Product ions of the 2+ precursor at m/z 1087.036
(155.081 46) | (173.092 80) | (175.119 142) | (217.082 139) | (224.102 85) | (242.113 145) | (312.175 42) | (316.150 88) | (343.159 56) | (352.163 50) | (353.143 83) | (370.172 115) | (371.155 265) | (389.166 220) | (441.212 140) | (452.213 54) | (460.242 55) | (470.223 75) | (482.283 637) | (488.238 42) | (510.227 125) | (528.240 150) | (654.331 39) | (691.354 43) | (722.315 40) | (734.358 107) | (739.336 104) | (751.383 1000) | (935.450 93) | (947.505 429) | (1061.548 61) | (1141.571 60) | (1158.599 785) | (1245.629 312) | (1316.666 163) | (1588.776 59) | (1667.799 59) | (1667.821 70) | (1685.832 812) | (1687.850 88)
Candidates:
  ATSEVPGSQASPNPVPGDGLHR, very strong, 99%
Formula: C91H145N29O33
Monoisotopic mass: 2172.0560 Da
Matched intensity: 87%
Peak annotations: 175.119: y1, 312.175: y2, 482.283: y4, 654.331: y6, 751.383: y7, 947.505: y9, 1061.548: y10, 1158.599: y11, 1245.629: y12, 1316.666: y13, 1588.776: y16, 1685.832: y17, 173.092: b2, 389.166: b4, 488.238: b5, 734.358: y7-NH3, 1141.571: y11-NH3, 1667.821: y17-H2O, 155.081: b2-H2O, 242.113: b3-H2O, 371.155: b4-H2O, 470.223: b5-H2O, 460.242: a5, 217.082: SE internal, 316.150: SEV internal, 343.159: GDGL internal, 370.172: PGSQ internal, 528.240: PGSQAS internal

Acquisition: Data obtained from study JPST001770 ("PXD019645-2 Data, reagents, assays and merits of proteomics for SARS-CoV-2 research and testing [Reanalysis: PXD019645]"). Enzyme used for proteolysis: trypsin. The experiment used Orbitrap Fusion Lumos as its mass spectrometer.